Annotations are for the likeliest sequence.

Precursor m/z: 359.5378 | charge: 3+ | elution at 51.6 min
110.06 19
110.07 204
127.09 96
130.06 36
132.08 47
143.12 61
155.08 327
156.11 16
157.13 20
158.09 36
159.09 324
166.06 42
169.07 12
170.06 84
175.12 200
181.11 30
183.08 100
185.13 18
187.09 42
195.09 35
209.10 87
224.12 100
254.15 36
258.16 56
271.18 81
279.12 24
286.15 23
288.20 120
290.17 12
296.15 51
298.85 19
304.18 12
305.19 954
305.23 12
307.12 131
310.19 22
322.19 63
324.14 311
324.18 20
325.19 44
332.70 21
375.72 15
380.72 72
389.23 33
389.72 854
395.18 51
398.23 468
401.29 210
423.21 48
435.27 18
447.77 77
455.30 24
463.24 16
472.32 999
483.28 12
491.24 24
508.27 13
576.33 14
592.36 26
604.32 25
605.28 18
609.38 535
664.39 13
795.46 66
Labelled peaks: 472.32 [y4]; 305.19 [y5++]; 389.72 [y6-NH3++]; 609.38 [y5]; 398.23 [y6++]; 155.08 [a2]; 159.09 [Imm-W]; 324.14 [int. WH]; 401.29 [y3]; 110.07 [Imm-H]; 175.12 [y1]; 288.20 [y2]; 183.08 [b2]; 209.10 [int. HA]; 271.18 [y2-NH3]; 447.77 [y7++]; 795.46 [y6]; 322.19 [int. HAI]; 258.16 [int. VW-CO]; 296.15 [int. WH-CO]; 395.18 [int. WHA]; 423.21 [int. VWH]; 254.15 [a3]; 158.09 [y1-NH3]; 181.11 [int. HA-CO]; 592.36 [y5-NH3]; 455.30 [y4-NH3]; 286.15 [int. VW]; 157.13 [int. AI-CO]; 298.85 [y7+++]; 435.27 [int. HAII]; 185.13 [int. AI]; 605.28 [b5]; 508.27 [int. WHAI]; 483.28 [y8++]
Candidate: [Glu->pyro-Glu]-EAVWHAIIR [85%]
Modified residues: cyclisation to pyroglutamate on the N-terminus
Chemical formula: C51H77N15O11
Calculated monoisotopic mass: 1075.5927 Da
Share of listed intensity explained: 85%
Bonds covered: 8 of 8
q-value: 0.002
Measured neutral mass: 1075.592 Da

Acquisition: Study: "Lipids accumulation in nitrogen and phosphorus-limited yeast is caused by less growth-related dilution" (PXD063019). Species in the dataset: Yarrowia lipolytica and Rhodotorula toruloides. Sample conditions: strain: IFO0880; material: cells; method: label-free data-dependent acquisition, Orbitrap Fusion Lumos. The peptides come from proteins digested with trypsin. Fragmentation used: HCD.